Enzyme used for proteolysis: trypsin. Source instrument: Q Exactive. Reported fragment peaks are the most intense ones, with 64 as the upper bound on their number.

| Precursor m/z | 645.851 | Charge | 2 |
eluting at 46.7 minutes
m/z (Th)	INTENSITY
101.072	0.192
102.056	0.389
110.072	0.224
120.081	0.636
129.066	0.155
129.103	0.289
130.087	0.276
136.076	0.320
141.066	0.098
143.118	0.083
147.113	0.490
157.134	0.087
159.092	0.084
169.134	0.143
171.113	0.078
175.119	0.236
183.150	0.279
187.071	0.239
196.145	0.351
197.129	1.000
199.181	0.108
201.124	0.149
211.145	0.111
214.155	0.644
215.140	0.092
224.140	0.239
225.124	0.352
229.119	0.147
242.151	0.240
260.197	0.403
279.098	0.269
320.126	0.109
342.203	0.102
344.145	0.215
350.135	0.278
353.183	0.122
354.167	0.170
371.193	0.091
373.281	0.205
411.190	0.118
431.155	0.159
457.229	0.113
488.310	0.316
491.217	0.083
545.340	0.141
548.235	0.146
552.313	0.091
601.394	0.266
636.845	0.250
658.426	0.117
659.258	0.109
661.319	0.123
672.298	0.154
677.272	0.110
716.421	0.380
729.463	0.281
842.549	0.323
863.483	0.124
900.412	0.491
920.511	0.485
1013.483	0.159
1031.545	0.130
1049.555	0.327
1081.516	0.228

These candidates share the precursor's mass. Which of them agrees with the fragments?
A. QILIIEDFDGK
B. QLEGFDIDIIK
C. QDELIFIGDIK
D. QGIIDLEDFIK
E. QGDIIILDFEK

The answer is QLEGFDIDIIK, option B. Matched ions (b and y): 3 for A, 11 for B, 3 for C, 2 for D and 1 for E.

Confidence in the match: almost certain, 99%
Ions assigned: 101.072 = a1, 102.056 = imm. E, 120.081 = imm. F, 129.103 = y1-H2O, 130.087 = y1-NH3, 147.113 = y1, 187.071 = int. EG, 201.124 = int. DI-CO, 214.155 = a2, 224.140 = b2-H2O, 225.124 = b2-NH3, 229.119 = int. DI, 242.151 = b2, 260.197 = y2, 320.126 = int. GFD, 342.203 = int. IDI, 344.145 = int. DID, 353.183 = b3-H2O, 354.167 = b3-NH3, 371.193 = b3, 373.281 = y3, 411.190 = b4-NH3, 457.229 = int. DIDI, 488.310 = y4, 491.217 = int. FDID, 601.394 = y5, 636.845 = p-H2O++, 672.298 = b6-H2O, 716.421 = y6, 863.483 = y7, 900.412 = b8-H2O, 920.511 = y8, 1031.545 = y9-H2O, 1049.555 = y9